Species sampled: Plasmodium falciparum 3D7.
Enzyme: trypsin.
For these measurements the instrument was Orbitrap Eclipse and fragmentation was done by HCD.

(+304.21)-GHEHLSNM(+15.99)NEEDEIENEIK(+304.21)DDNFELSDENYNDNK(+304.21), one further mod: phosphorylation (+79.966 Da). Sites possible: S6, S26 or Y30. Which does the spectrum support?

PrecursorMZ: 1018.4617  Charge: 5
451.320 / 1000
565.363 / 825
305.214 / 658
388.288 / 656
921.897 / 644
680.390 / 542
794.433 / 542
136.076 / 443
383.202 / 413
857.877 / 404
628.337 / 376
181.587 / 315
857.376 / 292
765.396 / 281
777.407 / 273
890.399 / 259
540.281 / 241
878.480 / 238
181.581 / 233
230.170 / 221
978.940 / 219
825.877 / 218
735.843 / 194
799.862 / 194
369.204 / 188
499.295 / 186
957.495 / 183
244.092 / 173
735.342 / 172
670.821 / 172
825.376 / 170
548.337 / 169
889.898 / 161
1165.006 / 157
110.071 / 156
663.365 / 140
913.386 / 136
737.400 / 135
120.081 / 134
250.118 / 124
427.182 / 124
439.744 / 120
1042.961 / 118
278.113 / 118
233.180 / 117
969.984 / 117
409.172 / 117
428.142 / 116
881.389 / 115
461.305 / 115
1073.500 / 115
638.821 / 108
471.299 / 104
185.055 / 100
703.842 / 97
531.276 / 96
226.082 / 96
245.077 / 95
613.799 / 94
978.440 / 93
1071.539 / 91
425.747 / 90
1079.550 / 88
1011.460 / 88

S26 is the site: (+304.21)-GHEHLSNM(+15.99)NEEDEIENEIK(+304.21)DDNFELS(+79.97)DENYNDNK(+304.21). Localization to S26 is in line with y5 at 957.495 and y6 at 1071.539; localization to Y30 is not. Putting the modification on S26 matches b7^2 at 540.281, b12^2 at 857.376 and b13^2 at 921.897; putting it on S6 does not.

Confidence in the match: 99%
Annotation:
y1: 451.320
y2: 565.363
y3: 680.390
y4: 794.433
y5: 957.495
y6: 1071.539
b2: 499.295
b3: 628.337
b4: 765.396
b4^2: 383.202
b5: 878.480
b5^2: 439.744
b7: 1079.550
b7^2: 540.281
b8^2: 613.799
b9^2: 670.821
b10^2: 735.342
b11^2: 799.862
b12^2: 857.376
b13^2: 921.897
b14^2: 978.440
b15^2: 1042.961
y2-17: 548.337
y3-17: 663.365
y4-17: 777.407
b7-18^2: 531.276
b13-17^2: 913.386
a2: 471.299
a4: 737.400
internal NE-18: 226.082
internal NE: 244.092
internal ED: 245.077
internal NY-28: 250.118
internal NY: 278.113
imm H: 110.071
imm F: 120.081
imm Y: 136.076
tag ion: 305.214
b10^2 iso1: 735.843
b12^2 iso1: 857.877